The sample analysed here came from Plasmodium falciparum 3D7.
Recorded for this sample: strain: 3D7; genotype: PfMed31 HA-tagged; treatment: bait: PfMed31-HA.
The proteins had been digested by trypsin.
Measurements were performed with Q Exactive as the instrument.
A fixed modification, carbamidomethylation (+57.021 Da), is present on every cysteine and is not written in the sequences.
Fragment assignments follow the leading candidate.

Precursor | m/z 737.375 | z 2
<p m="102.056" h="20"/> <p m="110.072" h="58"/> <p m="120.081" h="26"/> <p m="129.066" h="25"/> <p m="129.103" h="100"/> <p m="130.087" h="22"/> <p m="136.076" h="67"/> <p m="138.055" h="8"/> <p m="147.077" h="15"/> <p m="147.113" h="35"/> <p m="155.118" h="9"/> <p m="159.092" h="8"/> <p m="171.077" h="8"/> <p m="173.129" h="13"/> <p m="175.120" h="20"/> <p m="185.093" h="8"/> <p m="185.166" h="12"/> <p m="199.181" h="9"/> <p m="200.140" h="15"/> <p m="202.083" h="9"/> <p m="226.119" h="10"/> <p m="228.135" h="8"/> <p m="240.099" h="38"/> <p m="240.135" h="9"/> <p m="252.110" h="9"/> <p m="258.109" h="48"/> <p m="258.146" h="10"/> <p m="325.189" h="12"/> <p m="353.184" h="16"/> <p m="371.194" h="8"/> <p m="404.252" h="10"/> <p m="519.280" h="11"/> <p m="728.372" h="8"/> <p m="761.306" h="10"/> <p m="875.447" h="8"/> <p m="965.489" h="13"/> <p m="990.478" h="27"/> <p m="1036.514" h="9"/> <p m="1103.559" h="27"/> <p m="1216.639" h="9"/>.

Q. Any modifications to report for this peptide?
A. No, none to report.

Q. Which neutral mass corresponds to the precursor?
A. 1472.735 Da = 2 × (m/z − 1.00728).

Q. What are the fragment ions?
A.
y1 +K: 147.113
y3 +KE: 404.252
y4 +D: 519.280
y7 +ENI: 875.447
y8 +D: 990.478
y9 +L: 1103.559
y10 +I: 1216.639
b2 +EQ: 258.109
b3 +I: 371.194
y1-H2O: 129.103
y1-NH3: 130.087
y2-H2O: 258.146
b2-H2O: 240.099
b3-H2O: 353.184
a1: 102.056
prec-H2O++: 728.372

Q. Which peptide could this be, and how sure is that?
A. EQILDENIDKEK
Chance of being right: 99%

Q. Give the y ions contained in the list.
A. y1, y3, y4, y7, y8, y9 and y10.

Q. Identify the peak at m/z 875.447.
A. Identity of m/z 875.447: y7 - the last 7 residues (ENIDKEK), charge 1+.

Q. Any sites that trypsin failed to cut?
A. The chain stayed uncut after K10, which makes 1.